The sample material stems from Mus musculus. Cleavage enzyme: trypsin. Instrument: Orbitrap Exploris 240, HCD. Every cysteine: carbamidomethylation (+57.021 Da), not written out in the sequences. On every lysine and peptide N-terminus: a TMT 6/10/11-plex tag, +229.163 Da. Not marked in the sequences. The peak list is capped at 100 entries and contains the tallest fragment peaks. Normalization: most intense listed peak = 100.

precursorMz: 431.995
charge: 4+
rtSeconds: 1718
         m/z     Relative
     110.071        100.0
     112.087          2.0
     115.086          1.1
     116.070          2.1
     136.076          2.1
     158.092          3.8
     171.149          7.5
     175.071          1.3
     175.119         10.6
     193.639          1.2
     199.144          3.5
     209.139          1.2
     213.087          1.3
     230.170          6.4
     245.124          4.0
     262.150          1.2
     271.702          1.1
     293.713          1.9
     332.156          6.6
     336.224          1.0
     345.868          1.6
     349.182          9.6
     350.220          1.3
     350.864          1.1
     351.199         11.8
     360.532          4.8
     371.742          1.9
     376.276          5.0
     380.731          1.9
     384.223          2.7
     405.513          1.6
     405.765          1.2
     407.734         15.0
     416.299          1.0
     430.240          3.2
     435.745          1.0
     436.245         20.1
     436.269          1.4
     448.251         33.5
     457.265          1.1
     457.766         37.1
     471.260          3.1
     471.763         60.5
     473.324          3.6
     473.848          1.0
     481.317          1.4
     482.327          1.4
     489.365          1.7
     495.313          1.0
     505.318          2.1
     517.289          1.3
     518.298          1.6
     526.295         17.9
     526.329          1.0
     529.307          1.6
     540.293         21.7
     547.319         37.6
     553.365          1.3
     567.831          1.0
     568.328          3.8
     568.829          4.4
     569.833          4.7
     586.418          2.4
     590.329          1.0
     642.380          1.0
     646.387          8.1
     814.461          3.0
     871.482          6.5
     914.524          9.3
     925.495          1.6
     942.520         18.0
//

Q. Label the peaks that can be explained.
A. 175.119 [y1], 262.150 [y2], 349.182 [y3], 448.251 [y4], 547.319 [y5], 646.387 [y6], 193.639 [b1²⁺], 350.220 [b4²⁺], 814.461 [b5], 407.734 [b5²⁺], 871.482 [b6], 436.245 [b6²⁺], 942.520 [b7], 471.763 [b7²⁺], 540.293 [b8²⁺], 360.532 [b8³⁺], 158.092 [y1-NH3], 245.124 [y2-NH3], 332.156 [y3-NH3], 430.240 [y4-H2O], 529.307 [y5-H2O], 482.327 [b2-NH3], 553.365 [b3-NH3], 925.495 [b7-NH3], 914.524 [a7], 171.149 [internal VV-CO], 175.071 [internal SS], 199.144 [internal VV], 110.071 [imm(H)], 112.087 [imm(R-NH3)], 230.170 [intact tag]

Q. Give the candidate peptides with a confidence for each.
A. RLAEDGAHVVVSSR - 99%